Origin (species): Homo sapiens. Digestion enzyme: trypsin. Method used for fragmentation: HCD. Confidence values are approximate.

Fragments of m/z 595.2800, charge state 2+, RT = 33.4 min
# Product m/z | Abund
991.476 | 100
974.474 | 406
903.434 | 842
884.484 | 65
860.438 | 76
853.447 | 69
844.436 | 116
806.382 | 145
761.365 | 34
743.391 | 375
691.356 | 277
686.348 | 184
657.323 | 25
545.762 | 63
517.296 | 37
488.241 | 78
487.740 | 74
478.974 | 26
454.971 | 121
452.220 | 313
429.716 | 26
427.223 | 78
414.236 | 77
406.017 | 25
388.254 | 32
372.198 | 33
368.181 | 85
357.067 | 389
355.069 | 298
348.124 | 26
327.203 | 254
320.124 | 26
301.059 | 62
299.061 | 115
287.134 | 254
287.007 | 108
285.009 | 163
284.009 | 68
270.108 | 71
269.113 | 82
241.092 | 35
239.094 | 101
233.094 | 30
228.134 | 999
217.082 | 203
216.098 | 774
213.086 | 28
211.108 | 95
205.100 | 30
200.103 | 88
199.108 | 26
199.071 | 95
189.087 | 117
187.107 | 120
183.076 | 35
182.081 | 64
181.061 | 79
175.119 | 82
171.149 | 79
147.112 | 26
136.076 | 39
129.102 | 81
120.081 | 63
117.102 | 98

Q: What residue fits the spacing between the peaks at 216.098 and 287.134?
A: The gap equals 71.036 and corresponds to alanine (A), which has a residue mass of 71.037.

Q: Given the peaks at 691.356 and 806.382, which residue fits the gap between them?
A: With a residue mass of 115.027, aspartate (D) matches the gap of 115.026.

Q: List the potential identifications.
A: SQAPDGMQSLR, fairly high, 90%

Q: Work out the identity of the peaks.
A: 903.434 y8, 216.098 b2, 974.474 y9, 452.220 y8++, 691.356 y6, 287.134 b3, 806.382 y7, 199.071 b2-NH3, 175.119 y1, 488.241 y9++ isotope, 487.740 y9++, 270.108 b3-NH3

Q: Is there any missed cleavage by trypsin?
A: There are none.

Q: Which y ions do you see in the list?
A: y1, y6, y7, y8 and y9.

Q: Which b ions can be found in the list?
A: b2 and b3.

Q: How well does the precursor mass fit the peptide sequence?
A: The theoretical value, m/z 595.2851, yields a relative error of -8.6 ppm.